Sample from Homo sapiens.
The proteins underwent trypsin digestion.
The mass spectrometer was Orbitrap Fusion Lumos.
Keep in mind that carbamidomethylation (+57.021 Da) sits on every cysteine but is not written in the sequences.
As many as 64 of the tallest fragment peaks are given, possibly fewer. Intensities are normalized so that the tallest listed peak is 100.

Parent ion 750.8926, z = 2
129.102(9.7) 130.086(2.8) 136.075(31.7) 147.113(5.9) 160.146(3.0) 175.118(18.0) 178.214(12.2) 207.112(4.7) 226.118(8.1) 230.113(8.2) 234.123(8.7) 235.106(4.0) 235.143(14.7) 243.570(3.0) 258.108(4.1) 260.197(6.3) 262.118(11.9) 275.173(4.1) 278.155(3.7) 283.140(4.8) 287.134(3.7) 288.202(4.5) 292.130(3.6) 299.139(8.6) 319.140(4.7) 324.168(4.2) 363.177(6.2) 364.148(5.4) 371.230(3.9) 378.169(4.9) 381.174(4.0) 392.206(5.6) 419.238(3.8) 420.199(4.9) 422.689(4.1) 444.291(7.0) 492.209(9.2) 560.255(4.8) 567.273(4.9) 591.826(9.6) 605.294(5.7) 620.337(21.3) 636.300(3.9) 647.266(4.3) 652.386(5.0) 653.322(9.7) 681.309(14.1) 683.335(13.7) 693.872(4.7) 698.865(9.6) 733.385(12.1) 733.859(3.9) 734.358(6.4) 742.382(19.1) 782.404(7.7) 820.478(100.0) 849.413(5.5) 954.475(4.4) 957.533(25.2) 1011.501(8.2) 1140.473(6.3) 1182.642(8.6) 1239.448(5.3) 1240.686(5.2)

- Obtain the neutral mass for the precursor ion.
  In daltons, 1499.771, from (m/z − 1.00728) × 2.

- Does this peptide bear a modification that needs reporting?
  No, there is none to report.

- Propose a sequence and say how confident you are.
  NFGPQHPAAHGVLR (high)

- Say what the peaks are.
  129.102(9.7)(none) 130.086(2.8)(none) 136.075(31.7)(none) 147.113(5.9)(none) 160.146(3.0)(none) 175.118(18.0)(y1) 178.214(12.2)(none) 207.112(4.7)(none) 226.118(8.1)(internal PQ) 230.113(8.2)(none) 234.123(8.7)(a2) 235.106(4.0)(none) 235.143(14.7)(none) 243.570(3.0)(none) 258.108(4.1)(none) 260.197(6.3)(none) 262.118(11.9)(b2) 275.173(4.1)(none) 278.155(3.7)(none) 283.140(4.8)(internal GPQ) 287.134(3.7)(none) 288.202(4.5)(y2) 292.130(3.6)(none) 299.139(8.6)(none) 319.140(4.7)(b3) 324.168(4.2)(none) 363.177(6.2)(internal PQH) 364.148(5.4)(none) 371.230(3.9)(none) 378.169(4.9)(none) 381.174(4.0)(b7-NH3++) 392.206(5.6)(none) 419.238(3.8)(none) 420.199(4.9)(internal GPQH) 422.689(4.1)(none) 444.291(7.0)(y4) 492.209(9.2)(none) 560.255(4.8)(none) 567.273(4.9)(none) 591.826(9.6)(y11++) 605.294(5.7)(none) 620.337(21.3)(y12++) 636.300(3.9)(none) 647.266(4.3)(none) 652.386(5.0)(y6) 653.322(9.7)(none) 681.309(14.1)(b6) 683.335(13.7)(none) 693.872(4.7)(y13++) 698.865(9.6)(none) 733.385(12.1)(none) 733.859(3.9)(none) 734.358(6.4)(none) 742.382(19.1)(precursor-NH3++) 782.404(7.7)(none) 820.478(100.0)(y8) 849.413(5.5)(none) 954.475(4.4)(none) 957.533(25.2)(y9) 1011.501(8.2)(none) 1140.473(6.3)(none) 1182.642(8.6)(y11) 1239.448(5.3)(none) 1240.686(5.2)(none)

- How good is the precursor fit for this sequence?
  The expected m/z is 750.8946, making the error -2.6 ppm.

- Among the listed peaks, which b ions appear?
  b2, b3 and b6.